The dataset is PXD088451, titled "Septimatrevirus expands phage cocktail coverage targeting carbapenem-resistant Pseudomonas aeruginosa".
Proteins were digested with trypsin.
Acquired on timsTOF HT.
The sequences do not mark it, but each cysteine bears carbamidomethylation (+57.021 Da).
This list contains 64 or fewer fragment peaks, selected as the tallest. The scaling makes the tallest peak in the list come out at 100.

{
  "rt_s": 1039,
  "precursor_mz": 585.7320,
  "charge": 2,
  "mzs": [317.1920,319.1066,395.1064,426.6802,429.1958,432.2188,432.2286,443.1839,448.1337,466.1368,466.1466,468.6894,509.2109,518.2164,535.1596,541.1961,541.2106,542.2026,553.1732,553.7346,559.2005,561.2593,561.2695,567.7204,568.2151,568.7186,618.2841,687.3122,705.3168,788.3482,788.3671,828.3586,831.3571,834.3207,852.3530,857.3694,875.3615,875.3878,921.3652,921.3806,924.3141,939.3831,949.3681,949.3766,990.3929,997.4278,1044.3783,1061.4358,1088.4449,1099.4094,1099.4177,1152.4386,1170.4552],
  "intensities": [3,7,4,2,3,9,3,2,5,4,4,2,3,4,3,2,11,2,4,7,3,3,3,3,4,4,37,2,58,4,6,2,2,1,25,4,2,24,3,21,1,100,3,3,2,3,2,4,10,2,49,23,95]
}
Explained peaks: 317.1920 is y3, 432.2188 is y4, 561.2593 is y5, 618.2841 is y6, 705.3168 is y7, 852.3530 is y8, 426.6802 is y8 2+, 939.3831 is y9, 1099.4177 is y10, 319.1066 is b3, 466.1466 is b4, 553.1732 is b5, 687.3122 is y7-H2O, 788.3482 is y8-CH4SO, 875.3878 is y9-CH4SO, 921.3806 is y9-H2O, 541.2106 is y10-H2O 2+, 448.1337 is b4-H2O, 535.1596 is b5-H2O, 1170.4552 is parent, 395.1064 is int(CSM[+15.9949])
Likeliest peptide: ACSM[+15.9949]SGEDAAR (confidence 99%)
Source protein: Uncharacterized protein (A0A6M4B9T0)
Residues whose order the peaks leave open: A9-R11